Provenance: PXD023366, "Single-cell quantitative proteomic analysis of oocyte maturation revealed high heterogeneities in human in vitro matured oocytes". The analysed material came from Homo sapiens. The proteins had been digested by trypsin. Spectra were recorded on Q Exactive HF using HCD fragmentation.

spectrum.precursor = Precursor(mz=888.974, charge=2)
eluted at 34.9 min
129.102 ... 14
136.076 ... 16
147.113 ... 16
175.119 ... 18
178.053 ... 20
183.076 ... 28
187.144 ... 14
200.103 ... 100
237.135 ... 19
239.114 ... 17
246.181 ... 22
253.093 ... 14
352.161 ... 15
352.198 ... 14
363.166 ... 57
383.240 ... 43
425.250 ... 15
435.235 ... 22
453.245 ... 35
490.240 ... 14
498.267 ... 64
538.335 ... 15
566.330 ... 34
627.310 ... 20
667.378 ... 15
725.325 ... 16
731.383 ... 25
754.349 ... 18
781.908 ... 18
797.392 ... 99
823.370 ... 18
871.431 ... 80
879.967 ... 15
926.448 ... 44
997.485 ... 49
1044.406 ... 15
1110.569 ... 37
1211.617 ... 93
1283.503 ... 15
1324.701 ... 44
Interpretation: TLTHLTLAGHIEWER, 99%
PTMs: none | Elemental formula: C80H125N23O23 | Calculated mass: 1775.9319 Da | Species: Homo sapiens
Annotation:
* 175.12 = y1
* 187.14 = a2
* 352.20 = int(LTH)
* 425.25 = a4
* 435.24 = b4-H2O
* 453.25 = b4
* 490.24 = y3
* 538.34 = a5
* 566.33 = b5
* 667.38 = b6
* 731.38 = y12++
* 781.91 = y13++
* 879.97 = p-H2O++
* 926.45 = y7
* 997.49 = y8
* 1110.57 = y9
* 1211.62 = y10
* 1324.70 = y11